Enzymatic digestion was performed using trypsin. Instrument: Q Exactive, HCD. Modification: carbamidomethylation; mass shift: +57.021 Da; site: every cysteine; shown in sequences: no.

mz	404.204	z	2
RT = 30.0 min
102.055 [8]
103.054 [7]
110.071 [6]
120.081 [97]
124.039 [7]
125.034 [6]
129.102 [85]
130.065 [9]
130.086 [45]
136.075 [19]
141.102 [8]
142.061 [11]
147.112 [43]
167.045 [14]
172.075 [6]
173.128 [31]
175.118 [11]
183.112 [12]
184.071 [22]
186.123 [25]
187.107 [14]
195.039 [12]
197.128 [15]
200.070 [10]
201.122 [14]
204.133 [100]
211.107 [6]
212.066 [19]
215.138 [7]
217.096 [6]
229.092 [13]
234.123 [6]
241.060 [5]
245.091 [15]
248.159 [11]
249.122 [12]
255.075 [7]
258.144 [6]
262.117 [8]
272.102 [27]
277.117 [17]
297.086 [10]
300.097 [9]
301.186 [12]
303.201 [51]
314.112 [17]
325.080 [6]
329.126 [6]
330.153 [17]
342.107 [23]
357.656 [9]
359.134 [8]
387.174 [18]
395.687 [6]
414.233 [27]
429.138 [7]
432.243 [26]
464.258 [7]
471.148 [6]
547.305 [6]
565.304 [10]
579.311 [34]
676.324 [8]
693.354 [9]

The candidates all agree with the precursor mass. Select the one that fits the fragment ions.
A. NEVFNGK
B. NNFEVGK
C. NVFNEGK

Option: B; peptide: NNFEVGK.

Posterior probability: 0.99
Labelled peaks: 102.06 (immonium E) | 120.08 (immonium F) | 129.10 (y1-H2O) | 130.09 (y1-NH3) | 147.11 (y1) | 186.12 (y2-H2O) | 187.11 (y2-NH3) | 204.13 (y2) | 212.07 (b2-NH3) | 229.09 (b2) | 234.12 (int(NF-CO)) | 249.12 (int(FE-CO)) | 262.12 (int(NF)) | 277.12 (int(FE)) | 303.20 (y3) | 359.13 (b3-NH3) | 395.69 (precursor-NH3^2+) | 414.23 (y4-H2O) | 432.24 (y4) | 579.31 (y5) | 676.32 (y6-NH3) | 693.35 (y6)